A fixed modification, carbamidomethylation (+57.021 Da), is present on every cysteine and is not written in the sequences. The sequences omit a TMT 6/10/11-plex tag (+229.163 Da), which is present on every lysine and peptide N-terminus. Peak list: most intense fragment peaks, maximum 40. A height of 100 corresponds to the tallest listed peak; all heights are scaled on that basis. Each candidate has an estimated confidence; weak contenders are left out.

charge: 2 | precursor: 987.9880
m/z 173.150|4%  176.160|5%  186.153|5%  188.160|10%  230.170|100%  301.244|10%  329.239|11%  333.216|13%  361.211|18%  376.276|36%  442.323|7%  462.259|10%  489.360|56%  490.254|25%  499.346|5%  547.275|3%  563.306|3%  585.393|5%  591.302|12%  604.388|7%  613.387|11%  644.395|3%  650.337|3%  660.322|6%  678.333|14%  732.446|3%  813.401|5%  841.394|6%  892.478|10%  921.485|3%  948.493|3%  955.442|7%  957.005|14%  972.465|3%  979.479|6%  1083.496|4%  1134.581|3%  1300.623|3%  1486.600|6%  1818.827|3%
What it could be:
- METSYNQCQDLK (confident)
Formula: C77[13C]8H137N19[15N]2O28S2; Calculated monoisotopic mass: 1973.9592 Da; Precursor mass error: +1.1 ppm; Intensity explained: 75%; Cleavages seen: 11 of 11; Protein's organism: Mus musculus; Stretches of unproven order: none
Fragment assignments:
  230.170 whole tag
  333.216 a1
  361.211 b1
  376.276 y1
  462.259 a2
  489.360 y2
  490.254 b2
  563.306 a3
  591.302 b3
  604.388 y3
  650.337 a4
  660.322 b4-18
  678.333 b4
  732.446 y4
  813.401 a5
  841.394 b5
  892.478 y5
  955.442 b6
  979.479 precursor-17^2+
  1083.496 b7
  1134.581 y7

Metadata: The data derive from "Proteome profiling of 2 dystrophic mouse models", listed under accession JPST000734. Source species: Mus musculus. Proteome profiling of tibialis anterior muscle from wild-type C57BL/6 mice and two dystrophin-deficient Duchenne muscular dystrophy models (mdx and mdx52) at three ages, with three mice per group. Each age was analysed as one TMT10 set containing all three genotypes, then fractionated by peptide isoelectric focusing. Experimental condition: strain: C57BL/6 background; material: tibialis anterior muscle; health: mixed: healthy and Duchenne muscular dystrophy models; multiplexed genotypes: wild type, mdx, mdx52 (3 mice each); fraction: IEF fraction 37. The digestion used trypsin. Tandem mass spectra were obtained on Q Exactive by means of HCD fragmentation.